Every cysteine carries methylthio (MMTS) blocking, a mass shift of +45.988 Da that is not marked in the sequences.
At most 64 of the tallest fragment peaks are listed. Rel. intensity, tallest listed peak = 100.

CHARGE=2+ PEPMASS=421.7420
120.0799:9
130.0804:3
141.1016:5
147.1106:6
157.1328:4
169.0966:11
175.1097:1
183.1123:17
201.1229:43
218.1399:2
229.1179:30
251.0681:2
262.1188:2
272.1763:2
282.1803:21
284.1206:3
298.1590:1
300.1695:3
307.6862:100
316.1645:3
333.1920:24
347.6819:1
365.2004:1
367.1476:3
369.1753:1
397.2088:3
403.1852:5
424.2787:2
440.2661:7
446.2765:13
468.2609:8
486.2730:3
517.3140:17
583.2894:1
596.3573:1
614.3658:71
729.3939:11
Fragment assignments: 147.1106 (y1), 333.1920 (y2), 446.2765 (y3), 517.3140 (y4), 614.3658 (y5), 307.6862 (y5 2+), 729.3939 (y6), 365.2004 (y6 2+), 229.1179 (b2), 397.2088 (b4), 316.1645 (y2-NH3), 201.1229 (a2), 141.1016 (int PA-CO), 169.0966 (int PA), 272.1763 (int LW-CO), 282.1803 (int PAL), 300.1695 (int LW), 468.2609 (int PALW)
Possible peptides: {"LDPALWK": 0.99}
Precursor mass error: -0.4 ppm | Matched intensity: 84% | Bond coverage: 6 of 6 | From protein: Myoglobin-1 (myb-1, G3C8V8) | Protein positions: 122-128 | Protein's organism: Heligmosomoides polygyrus | Measured neutral mass: 841.469 Da | Residues whose order the peaks leave open: none

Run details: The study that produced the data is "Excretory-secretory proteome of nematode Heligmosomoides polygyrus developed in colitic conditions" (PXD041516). The sample analysed here came from Heligmosomoides polygyrus bakeri. The sample: material: excretory-secretory products; time: L4 stage (6 days post infection). The sample was digested using trypsin. Spectra from LTQ Orbitrap Elite.